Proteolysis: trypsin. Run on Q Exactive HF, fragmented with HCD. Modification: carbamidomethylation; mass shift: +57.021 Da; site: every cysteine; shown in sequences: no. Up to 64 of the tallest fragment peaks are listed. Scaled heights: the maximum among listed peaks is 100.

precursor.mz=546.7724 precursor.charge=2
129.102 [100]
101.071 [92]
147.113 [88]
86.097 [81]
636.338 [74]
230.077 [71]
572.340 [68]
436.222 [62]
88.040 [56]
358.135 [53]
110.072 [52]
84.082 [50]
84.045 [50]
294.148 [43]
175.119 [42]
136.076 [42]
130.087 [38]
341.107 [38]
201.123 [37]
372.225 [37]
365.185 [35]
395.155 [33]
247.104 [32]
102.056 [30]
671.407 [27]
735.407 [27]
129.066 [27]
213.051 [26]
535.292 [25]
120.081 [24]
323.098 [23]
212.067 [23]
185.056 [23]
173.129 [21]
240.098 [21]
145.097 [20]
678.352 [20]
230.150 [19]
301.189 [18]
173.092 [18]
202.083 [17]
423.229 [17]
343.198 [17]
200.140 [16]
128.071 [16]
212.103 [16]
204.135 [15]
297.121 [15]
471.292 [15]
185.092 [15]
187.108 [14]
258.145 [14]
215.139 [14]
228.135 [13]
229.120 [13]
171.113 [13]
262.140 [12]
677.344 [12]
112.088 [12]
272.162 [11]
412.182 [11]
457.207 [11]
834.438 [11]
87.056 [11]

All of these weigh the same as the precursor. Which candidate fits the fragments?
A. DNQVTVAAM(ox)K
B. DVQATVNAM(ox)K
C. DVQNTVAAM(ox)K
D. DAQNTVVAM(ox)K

Final answer: A, DNQVTVAAM(ox)K. Ion matches (b and y): 10 for A, 3 for B, 7 for C and 3 for D.

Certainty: confident, 99%
Peaks accounted for: 147.113 [y1] | 294.148 [y2] | 365.185 [y3] | 436.222 [y4] | 535.292 [y5] | 636.338 [y6] | 735.407 [y7] | 230.077 [b2] | 358.135 [b3] | 457.207 [b4] | 129.102 [y1-H2O] | 130.087 [y1-NH3] | 230.150 [y2-CH4SO] | 301.189 [y3-CH4SO] | 372.225 [y4-CH4SO] | 471.292 [y5-CH4SO] | 572.340 [y6-CH4SO] | 671.407 [y7-CH4SO] | 423.229 [y8-H2O++] | 212.067 [b2-H2O] | 213.051 [b2-NH3] | 341.107 [b3-NH3] | 88.040 [a1] | 202.083 [a2] | 272.162 [int(TVA)] | 343.198 [int(TVAA)] | 84.045 [Imm-Q-NH3] | 84.082 [Imm-K-NH3] | 87.056 [Imm-N] | 101.071 [Imm-Q]